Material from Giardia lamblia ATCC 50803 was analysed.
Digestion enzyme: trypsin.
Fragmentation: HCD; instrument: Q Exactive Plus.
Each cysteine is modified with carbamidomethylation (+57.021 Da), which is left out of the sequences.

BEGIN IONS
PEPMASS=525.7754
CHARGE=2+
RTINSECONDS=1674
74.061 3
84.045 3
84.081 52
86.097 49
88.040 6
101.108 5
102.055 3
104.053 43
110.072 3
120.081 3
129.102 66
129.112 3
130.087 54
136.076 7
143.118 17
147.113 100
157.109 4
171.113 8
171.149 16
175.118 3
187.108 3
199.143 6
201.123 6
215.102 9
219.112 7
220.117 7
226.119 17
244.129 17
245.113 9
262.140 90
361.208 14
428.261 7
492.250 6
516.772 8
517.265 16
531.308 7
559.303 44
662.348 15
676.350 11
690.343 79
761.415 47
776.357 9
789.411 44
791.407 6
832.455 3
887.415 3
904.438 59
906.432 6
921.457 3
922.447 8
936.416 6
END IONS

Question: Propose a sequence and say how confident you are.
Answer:
1. RITGMMVDK (prob. 0.99)

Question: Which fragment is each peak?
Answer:
T immonium 74.061
K-NH3 immonium 84.081
L/I immonium 86.097
D immonium 88.040
K immonium 101.108
M immonium 104.053
y1-H2O 129.102
a1 129.112
y1-NH3 130.087
y1 147.113
internal-VD-CO 187.108
internal-VD 215.102
y2-H2O 244.129
y2-NH3 245.113
y2 262.140
y3 361.208
b4 428.261
y4 492.250
prec-H2O(2+) 516.772
prec-NH3(2+) 517.265
a5 531.308
b5 559.303
a6 662.348
b6 690.343
a7 761.415
b7 789.411
b8-NH3 887.415
b8 904.438